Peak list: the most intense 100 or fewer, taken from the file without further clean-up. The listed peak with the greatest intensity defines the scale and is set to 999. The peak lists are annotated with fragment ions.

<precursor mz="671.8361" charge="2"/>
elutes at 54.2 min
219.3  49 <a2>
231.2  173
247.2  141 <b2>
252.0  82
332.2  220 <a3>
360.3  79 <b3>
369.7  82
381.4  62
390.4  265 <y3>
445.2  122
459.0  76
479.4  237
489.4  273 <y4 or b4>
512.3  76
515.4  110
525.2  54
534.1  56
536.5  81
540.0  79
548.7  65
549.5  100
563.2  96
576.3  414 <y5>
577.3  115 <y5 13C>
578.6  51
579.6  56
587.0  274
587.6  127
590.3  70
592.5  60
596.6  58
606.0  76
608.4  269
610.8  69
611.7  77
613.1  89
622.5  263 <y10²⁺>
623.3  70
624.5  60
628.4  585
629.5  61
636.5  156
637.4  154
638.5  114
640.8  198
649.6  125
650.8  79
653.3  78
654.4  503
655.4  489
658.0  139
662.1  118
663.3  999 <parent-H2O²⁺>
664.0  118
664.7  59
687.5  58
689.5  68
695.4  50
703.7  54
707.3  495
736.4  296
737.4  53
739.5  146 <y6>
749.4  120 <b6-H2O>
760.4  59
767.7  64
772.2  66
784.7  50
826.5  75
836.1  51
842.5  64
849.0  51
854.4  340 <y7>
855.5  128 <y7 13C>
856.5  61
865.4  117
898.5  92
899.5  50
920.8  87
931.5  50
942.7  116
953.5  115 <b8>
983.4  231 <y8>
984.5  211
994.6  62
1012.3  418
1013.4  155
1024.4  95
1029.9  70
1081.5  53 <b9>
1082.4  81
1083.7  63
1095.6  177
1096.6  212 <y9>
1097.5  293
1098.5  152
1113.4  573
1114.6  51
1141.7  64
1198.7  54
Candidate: VFLEDYSVQSR, 99%
Modified residues: none
Calculated monoisotopic mass: 1341.6565 Da
Mass error: +0.9 ppm
Cleavages seen: 8 of 10
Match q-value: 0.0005
Stretches of unproven order: S7-V8, S10-R11

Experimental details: Proteins were subjected to digestion with trypsin. The fragments were produced by CID. The fragment scans are low resolution (about ±0.5 m/z).